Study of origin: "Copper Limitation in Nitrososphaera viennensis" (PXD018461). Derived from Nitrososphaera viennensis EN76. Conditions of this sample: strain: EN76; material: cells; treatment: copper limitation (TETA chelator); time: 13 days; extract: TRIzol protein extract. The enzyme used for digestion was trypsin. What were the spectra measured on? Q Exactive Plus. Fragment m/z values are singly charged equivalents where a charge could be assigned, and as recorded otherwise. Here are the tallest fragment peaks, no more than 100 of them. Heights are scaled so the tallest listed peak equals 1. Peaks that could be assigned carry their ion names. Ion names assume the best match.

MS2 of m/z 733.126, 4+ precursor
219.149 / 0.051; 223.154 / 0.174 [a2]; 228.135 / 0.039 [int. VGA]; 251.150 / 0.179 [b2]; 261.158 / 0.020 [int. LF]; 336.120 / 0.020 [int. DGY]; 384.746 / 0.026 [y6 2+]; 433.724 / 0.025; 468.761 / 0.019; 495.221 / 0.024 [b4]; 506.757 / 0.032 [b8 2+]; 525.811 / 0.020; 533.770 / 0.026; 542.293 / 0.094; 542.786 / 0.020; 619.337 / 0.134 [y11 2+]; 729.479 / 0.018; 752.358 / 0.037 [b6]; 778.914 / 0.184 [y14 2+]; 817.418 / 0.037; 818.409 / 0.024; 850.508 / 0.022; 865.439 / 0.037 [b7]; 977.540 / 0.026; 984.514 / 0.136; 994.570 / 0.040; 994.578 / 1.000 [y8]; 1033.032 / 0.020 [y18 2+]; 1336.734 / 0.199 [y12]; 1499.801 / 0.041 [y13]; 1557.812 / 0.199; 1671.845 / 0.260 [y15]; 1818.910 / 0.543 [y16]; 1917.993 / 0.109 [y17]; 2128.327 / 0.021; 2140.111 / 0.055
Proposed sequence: HIEDKELFVFDGYVGADPENRLPIR - secure, 99%
Molecular formula: C133H201N35O40; Explained intensity: 79%; Backbone bonds with an ion: 13 of 24; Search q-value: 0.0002; From protein: Phosphoenolpyruvate carboxykinase (ATP) (pckA, A0A060HP76)